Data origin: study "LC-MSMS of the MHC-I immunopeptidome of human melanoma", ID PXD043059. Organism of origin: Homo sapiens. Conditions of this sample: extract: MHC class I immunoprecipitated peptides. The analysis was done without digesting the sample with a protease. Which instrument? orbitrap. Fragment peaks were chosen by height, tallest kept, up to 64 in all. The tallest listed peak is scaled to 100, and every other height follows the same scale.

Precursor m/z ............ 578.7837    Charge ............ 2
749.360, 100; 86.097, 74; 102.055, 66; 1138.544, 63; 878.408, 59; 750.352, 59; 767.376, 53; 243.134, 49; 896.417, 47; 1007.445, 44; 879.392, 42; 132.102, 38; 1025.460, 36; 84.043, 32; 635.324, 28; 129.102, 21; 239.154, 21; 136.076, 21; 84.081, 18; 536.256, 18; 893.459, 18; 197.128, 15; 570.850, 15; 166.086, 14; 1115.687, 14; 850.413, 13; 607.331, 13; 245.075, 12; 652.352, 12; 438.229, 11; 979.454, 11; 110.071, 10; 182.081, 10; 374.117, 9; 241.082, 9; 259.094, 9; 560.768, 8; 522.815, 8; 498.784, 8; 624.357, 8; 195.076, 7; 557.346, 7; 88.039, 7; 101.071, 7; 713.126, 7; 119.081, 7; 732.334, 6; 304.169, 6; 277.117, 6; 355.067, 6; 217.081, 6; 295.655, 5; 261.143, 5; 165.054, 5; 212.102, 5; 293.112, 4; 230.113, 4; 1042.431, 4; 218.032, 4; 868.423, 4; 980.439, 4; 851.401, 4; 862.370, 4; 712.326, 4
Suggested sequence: QPRGNVDEEL
Confidence: fairly high
PTMs: none
Precursor error: +0.7 ppm
Intensity explained: 67%
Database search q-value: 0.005
Fragment matches:
- y1, 132.102
- y2, 261.143
- b6, 652.352
- b7, 767.376
- b8, 896.417
- b9, 1025.460
- y2-H2O, 243.134
- b5-NH3, 536.256
- b6-NH3, 635.324
- b7-H2O, 749.360
- b7-NH3, 750.352
- b8-H2O, 878.408
- b8-NH3, 879.392
- b9-H2O, 1007.445
- a1, 101.071
- a6, 624.357
- a8, 868.423
- internal-DE-CO, 217.081
- internal-EE-H2O, 241.082
- internal-DE, 245.075
- internal-EE, 259.094
- internal-DEE, 374.117
- imm E-H2O, 84.043
- imm L/I, 86.097
- imm D, 88.039
- imm E, 102.055